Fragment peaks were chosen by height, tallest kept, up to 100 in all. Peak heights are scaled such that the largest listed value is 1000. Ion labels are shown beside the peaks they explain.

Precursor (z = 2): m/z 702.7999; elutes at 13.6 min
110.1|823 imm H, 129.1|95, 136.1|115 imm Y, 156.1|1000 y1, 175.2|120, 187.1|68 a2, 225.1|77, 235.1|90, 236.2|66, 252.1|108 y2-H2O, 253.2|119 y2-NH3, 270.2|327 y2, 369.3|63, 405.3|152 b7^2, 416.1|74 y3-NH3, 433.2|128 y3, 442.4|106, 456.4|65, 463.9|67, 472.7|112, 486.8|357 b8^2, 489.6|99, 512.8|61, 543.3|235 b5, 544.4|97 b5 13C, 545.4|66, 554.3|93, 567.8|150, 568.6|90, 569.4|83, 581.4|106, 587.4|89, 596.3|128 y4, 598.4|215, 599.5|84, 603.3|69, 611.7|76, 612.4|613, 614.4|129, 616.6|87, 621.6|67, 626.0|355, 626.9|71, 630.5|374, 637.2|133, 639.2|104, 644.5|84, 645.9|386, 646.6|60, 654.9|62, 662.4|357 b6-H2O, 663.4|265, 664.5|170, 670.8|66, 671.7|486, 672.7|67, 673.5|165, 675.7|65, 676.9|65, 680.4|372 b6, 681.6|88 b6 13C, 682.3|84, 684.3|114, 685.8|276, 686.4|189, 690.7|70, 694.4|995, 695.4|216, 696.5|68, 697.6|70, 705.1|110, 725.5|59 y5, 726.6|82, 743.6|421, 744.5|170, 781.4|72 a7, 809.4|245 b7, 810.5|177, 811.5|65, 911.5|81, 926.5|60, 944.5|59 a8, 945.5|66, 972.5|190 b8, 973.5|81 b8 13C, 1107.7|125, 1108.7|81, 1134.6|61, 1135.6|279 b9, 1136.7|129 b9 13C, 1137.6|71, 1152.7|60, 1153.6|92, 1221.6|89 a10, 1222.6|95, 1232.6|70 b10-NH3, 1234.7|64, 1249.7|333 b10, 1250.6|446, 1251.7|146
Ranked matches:
1. DVGRDHEYYNH	confident
Molecular formula: C60H81N19O21
Theoretical neutral mass: 1403.5854 Da
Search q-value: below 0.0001
Source protein: NADH:ubiquinone reductase (non-electrogenic) (TGME49_288830, S8EWS1)
Organism: Toxoplasma gondii
Order not fixed by the main ion series: D1-D5

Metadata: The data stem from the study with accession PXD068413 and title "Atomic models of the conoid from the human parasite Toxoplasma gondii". Species of origin: Toxoplasma gondii. For digestion, trypsin was used. Measured on Orbitrap Eclipse. Fragment tolerance: 0.5 m/z.